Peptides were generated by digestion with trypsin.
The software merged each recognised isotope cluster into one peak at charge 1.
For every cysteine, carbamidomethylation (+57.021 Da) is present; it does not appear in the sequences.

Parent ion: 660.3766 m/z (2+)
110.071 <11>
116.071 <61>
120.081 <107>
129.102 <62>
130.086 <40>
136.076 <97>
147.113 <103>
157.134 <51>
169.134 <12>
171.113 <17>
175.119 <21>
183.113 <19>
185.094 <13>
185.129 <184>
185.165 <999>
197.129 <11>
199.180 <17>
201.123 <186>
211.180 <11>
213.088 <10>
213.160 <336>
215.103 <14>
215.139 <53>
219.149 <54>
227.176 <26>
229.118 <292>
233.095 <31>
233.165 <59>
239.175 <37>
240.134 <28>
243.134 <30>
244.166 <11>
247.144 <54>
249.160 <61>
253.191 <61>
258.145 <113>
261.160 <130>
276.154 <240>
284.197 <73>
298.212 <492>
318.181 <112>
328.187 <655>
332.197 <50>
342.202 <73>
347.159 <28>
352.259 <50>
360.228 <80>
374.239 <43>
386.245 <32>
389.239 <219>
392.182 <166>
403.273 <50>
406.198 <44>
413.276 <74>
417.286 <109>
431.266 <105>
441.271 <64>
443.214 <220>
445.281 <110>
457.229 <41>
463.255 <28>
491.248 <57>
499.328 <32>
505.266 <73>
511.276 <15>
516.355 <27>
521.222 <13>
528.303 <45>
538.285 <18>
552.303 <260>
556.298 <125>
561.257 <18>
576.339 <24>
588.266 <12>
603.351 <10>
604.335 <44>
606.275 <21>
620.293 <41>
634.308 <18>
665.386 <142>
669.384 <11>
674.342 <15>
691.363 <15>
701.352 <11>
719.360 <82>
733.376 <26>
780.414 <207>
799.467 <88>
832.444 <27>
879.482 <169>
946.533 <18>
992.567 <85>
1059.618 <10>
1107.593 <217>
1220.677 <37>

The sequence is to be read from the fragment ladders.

For the precursor at m/z 660.3766 in charge state 2+, the neutral mass is 1318.739 Da.

y ladder (C-terminus first), start = water + proton (19.018):
y1 147.113: +128.095 = K
y2 276.154: +129.041 = E
y3 389.239: +113.085 = L/I
y4 552.303: +163.064 = Y
y5 665.386: +113.083 = L/I
y6 780.414: +115.028 = D
y7 879.482: +99.068 = V
y8 992.567: +113.085 = L/I
y9 1107.593: +115.026 = D
y10 1220.677: +113.084 = L/I
From the end of the y ladder to the whole peptide (MH+): 99.07 = V

b series, N-terminal residue first, counted from a proton (1.007):
b2 213.160: +212.153 = tentatively L/I + V, order unknown
b3 328.187: +115.027 = D
b4 441.271: +113.084 = L/I

The match is the peptide VLDLVDIYLEK. Its calculated mass is 1318.738 Da. Telling L from I takes more than these masses.

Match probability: 99%
Assignments:
129.102: y1-H2O
130.086: y1-NH3
136.076: immonium Y
147.113: y1
185.165: a2
201.123: internal-LD-CO
213.160: b2
215.103: internal-VD
215.139: internal-LE-CO
229.118: internal-LD
243.134: internal-LE
258.145: y2-H2O
276.154: y2
328.187: b3
342.202: internal-LDL
389.239: y3
392.182: internal-DIY
406.198: internal-YLE
413.276: a4
441.271: b4
443.214: internal-DLVD
491.248: internal-VDIY
505.266: internal-DIYL
552.303: y4
665.386: y5
780.414: y6
879.482: y7
992.567: y8
1107.593: y9
1220.677: y10